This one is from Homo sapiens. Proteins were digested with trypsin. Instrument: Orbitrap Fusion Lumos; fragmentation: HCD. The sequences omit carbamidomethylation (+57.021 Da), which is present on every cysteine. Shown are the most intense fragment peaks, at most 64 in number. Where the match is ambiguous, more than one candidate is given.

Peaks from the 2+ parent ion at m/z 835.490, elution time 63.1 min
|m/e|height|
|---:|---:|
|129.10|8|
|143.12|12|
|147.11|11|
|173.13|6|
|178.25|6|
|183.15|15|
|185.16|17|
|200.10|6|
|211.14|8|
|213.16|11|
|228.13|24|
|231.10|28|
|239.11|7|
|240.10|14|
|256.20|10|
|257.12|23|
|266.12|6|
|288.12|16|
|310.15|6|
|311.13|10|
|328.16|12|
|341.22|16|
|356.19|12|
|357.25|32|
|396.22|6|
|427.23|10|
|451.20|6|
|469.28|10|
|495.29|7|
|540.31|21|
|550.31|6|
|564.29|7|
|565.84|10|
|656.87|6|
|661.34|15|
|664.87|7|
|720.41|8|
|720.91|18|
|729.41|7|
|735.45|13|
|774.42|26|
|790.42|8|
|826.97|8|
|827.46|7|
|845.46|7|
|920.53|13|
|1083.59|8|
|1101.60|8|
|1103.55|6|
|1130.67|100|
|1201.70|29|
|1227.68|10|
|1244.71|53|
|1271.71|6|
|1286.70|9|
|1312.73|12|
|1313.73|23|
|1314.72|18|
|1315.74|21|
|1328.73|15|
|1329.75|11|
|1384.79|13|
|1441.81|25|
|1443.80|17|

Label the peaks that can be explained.
147.11 [y1], 357.25 [y3], 735.45 [y6], 920.53 [y8], 1130.67 [y10], 565.84 [y10++], 1201.70 [y11], 1329.75 [y12], 729.41 [y13++], 213.16 [b2], 341.22 [b3], 469.28 [b4], 540.31 [b5], 1313.73 [b12], 129.10 [y1-H2O], 1312.73 [y12-NH3], 656.87 [y12-NH3++], 720.91 [y13-NH3++], 185.16 [a2], 826.97 [parent-NH3++], 328.16 [QQA internal], 356.19 [VQQ internal], 396.22 [PLGQ internal], 427.23 [VQQA internal], 451.20 [GQHQ internal], 661.34 [PLGQHQ internal]

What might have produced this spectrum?
IVQQAPLGQHQLPIK
Reliability: near certain, 99%
Next best: none